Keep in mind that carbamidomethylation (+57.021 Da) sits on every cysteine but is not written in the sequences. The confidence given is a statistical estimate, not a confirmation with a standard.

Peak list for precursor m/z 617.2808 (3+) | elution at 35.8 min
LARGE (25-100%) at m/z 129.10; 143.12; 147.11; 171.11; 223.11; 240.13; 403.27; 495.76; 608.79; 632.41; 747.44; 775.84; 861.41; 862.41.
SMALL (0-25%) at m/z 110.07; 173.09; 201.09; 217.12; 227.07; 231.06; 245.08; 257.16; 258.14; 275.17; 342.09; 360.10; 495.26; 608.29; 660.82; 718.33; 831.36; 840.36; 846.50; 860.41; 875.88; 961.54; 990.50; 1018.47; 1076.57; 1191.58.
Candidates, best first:
- VAEDDEDDDVDTKKQK, secure
Modifications: none | Elemental formula: C74H120N20O35 | Precursor error: -1.0 ppm | Matched intensity: 68% | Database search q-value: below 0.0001 | Neutral mass: 1848.821 Da | Order not shown by the fragments: T12-K13
Explained peaks:
- y1-H2O, 129.10
- a2, 143.12
- y1, 147.11
- b2, 171.11
- internal AE-CO, 173.09
- internal AE, 201.09
- internal ED-H2O, 227.07
- internal DD, 231.06
- internal ED, 245.08
- y2-H2O, 257.16
- y2-NH3, 258.14
- y2, 275.17
- internal EDD-H2O, 342.09
- internal EDD, 360.10
- y3, 403.27
- y5, 632.41
- y11 2+, 660.82
- y12 2+, 718.33
- y6, 747.44
- y13 2+, 775.84
- y14-H2O 2+, 831.36
- y14 2+, 840.36
- y7, 846.50
- y15 2+, 875.88
- y8, 961.54
- y9, 1076.57
- y10, 1191.58

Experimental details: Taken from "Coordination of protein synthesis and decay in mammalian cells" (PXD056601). The sample was obtained from Mus musculus. The protease here was trypsin. Fragmentation by HCD; spectra measured on Orbitrap Exploris 480.